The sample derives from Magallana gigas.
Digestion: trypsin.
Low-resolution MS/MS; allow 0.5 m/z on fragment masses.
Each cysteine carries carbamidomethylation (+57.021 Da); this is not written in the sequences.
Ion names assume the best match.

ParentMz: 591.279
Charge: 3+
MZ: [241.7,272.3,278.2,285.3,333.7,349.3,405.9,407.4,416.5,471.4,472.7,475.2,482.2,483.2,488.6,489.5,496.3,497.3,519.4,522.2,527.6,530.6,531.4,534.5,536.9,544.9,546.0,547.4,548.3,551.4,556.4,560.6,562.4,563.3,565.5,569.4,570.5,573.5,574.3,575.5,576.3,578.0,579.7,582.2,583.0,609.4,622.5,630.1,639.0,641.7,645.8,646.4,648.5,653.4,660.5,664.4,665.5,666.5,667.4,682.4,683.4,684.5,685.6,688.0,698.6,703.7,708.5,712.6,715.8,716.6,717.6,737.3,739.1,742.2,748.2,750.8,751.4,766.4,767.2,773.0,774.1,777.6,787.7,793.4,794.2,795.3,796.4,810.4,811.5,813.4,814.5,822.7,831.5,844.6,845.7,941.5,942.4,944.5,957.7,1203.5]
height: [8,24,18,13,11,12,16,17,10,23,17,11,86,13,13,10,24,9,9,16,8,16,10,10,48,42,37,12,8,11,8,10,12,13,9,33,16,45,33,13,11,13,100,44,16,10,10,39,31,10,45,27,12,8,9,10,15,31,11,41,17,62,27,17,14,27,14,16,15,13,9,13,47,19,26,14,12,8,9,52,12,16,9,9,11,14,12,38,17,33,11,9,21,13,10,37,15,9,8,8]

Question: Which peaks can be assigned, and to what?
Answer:
272.3 y2 +PR
569.4 y5 +SPI
684.5 y6 +D
831.5 y7 +F
416.5 y7 2+
639.0 y10 2+ +WQM
712.6 y11 2+ +F
748.2 y12 2+ +A
278.2 b2 +YN
349.3 b3 +A
496.3 b4 +F
682.4 b5 +W
810.4 b6 +Q
941.5 b7 +M
471.4 b7 2+
544.9 b8 2+ +F
645.8 b10 2+ +DS
750.8 b12 2+ +PI
551.4 y5-H2O
664.4 b5-H2O
793.4 b6-NH3
482.2 y8 2+ or y4
497.3 b4 isotope
570.5 y5 isotope
683.4 b5 isotope
685.6 y6 isotope
811.5 b6 isotope
942.4 b7 isotope

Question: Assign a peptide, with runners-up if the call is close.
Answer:
* YNAFWQMFDSPIPR (99%)

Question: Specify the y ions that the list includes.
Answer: y2, y5, y6, y7, y10, y11 and y12.

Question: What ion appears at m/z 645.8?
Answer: The identity of the m/z 645.8 peak is b10 2+: the first 10 residues (YNAFWQMFDS), charge 2+.

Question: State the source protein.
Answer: Deoxynucleoside kinase domain-containing protein (A0A8W8MEW5), residues 55 to 68; number of other genes with the same peptide: 3.

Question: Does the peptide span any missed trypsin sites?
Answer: No, none.